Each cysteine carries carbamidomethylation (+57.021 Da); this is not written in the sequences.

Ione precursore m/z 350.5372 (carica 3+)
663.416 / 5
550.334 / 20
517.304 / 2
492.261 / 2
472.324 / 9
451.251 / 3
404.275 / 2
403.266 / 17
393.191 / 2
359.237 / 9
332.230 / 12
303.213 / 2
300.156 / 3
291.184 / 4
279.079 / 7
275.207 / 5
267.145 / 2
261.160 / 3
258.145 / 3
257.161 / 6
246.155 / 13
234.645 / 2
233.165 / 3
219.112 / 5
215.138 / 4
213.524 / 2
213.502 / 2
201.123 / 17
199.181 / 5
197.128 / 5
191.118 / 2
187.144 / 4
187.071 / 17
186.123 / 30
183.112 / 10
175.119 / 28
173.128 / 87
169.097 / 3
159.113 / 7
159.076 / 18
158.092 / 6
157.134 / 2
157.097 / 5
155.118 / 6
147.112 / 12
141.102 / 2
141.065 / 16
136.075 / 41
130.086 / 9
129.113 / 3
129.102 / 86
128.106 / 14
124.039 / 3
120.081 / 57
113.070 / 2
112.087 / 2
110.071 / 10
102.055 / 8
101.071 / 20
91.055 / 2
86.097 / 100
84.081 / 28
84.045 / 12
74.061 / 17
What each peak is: 147.11 (y1); 74.06 (y1^2); 275.21 (y2); 332.23 (y3); 403.27 (y4); 550.33 (y5); 201.12 (b2); 129.10 (y1-H2O); 130.09 (y1-NH3); 183.11 (b2-H2O); 173.13 (a2); 257.16 (internal AGK); 300.16 (internal VAE); 84.05 (immonium E-H2O); 84.08 (immonium K-NH3); 102.06 (immonium E); 120.08 (immonium F)
Sequences that fit:
#1 TVAEVFAGKK 0.99
Modified residues: none; Elemental formula: C48H80N12O14; Theoretical neutral mass: 1048.5917 Da; Error: -1.8 ppm; Explained intensity: 48%; Cleavages seen: 6 of 9; Neutral mass: 1048.590 Da; Residues whose order the peaks leave open: T1-V2, A3-V5

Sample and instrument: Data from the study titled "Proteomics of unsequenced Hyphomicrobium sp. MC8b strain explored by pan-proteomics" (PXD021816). The sample is from Hyphomicrobium sp. MC8b. Digestion was done with trypsin. Analysis was carried out on Q Exactive HF.